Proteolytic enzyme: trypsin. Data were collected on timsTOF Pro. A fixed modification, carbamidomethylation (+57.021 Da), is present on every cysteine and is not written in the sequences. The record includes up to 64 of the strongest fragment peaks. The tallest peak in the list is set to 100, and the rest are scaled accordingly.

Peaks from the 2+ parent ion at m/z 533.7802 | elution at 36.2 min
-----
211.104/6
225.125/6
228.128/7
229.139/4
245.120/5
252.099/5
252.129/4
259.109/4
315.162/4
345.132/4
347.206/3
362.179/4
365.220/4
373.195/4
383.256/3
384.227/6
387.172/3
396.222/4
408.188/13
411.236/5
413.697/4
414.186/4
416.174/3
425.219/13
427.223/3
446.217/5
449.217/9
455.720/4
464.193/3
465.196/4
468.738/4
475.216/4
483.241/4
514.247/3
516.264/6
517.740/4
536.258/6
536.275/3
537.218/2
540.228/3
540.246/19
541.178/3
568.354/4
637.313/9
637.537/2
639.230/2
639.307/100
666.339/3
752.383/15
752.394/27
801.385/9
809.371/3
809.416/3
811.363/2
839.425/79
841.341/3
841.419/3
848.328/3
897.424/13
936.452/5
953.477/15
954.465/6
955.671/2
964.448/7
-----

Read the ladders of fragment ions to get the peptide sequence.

Charge 2+ and m/z 533.7802 put the neutral mass of the precursor at 1065.546 Da.

In the y series, reading runs from the C-terminus and begins at water plus a proton (19.018):
y ion 425.219: +406.201 = an open gap
y ion 540.246: +115.027 = D
y ion 639.307: +99.061 = V
y ion 752.394: +113.087 = L/I
y ion 839.425: +87.031 = S
y ion 953.477: +114.052 = N
From the last y ion to the intact peptide (MH+): 113.08 = L/I

The steps fix LNSLVD{406.201}, where a mass stands for residues that they leave open. Mass does not tell L from I, so L stands for either.

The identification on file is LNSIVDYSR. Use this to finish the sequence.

The gap of 406.201 is YSR, calculated 406.196.
Calculated mass 1065.545 Da; observed 1065.546 Da.

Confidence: 0.99
Annotated peaks: 639.307 y5; 839.425 y7; 752.394 y6; 540.246 y4; 953.477 y8; 425.219 y3; 408.188 y3-NH3; 211.104 b2-NH3; 245.120 y2-NH3; 936.452 y8-NH3; 315.162 b3; 465.196 int VDYS